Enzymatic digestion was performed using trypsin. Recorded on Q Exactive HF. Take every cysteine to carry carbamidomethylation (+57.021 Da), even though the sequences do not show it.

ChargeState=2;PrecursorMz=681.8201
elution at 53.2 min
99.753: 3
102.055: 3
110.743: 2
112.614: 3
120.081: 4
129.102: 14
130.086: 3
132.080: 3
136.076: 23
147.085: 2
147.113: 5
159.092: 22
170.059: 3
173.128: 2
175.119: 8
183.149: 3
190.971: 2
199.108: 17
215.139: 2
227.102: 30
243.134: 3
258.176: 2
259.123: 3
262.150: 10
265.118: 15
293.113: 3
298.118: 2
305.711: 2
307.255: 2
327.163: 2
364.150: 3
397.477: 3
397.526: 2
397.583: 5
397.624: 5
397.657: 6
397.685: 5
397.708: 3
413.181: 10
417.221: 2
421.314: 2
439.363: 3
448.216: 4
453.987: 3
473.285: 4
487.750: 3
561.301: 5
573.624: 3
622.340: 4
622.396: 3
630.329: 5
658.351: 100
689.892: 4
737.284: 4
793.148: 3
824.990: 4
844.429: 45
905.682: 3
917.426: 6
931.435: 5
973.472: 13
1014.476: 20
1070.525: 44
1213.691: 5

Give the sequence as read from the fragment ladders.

Taking the precursor at m/z 681.8201 with its charge of 2+, we get a neutral mass of 1361.626 Da.

y series read C-terminus first; origin at water plus a proton (19.018):
y1 175.119: +156.101 = R
y2 262.150: +87.031 = S
y(n) 448.216: +186.066 = a mass that would fit W, or A + D, or E + G
y(n) 561.301: +113.085 = L/I
y(n) 658.351: +97.050 = P
y(n) 844.429: +186.078 = W
y(n) 973.472: +129.043 = E
y(n) 1070.525: +97.053 = P
The gap from the last y ion to the whole peptide (MH+) is 292.11, which corresponds to a mass that would fit E + Y

Partial sequence: [gap 292.11]PEWPL[gap 186.066]SR. Leu and Ile weigh the same, so both are written L.

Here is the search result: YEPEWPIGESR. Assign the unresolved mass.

YE weighs 292.106, for the gap of 292.11.
GE weighs 186.064, for the gap of 186.066.
Whole peptide: calculated 1361.625 Da, measured 1361.626.

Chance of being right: 99%
Peak identities: Imm-E (102.06) | Imm-Y (136.08) | Imm-W (159.09) | y1 (175.12) | int. EP-CO (199.11) | int. EP (227.10) | y2 (262.15) | a2 (265.12) | b2 (293.11) | int. PEW (413.18) | y4 (448.22) | y5 (561.30) | y6 (658.35) | y7 (844.43) | y8 (973.47) | y9 (1070.53)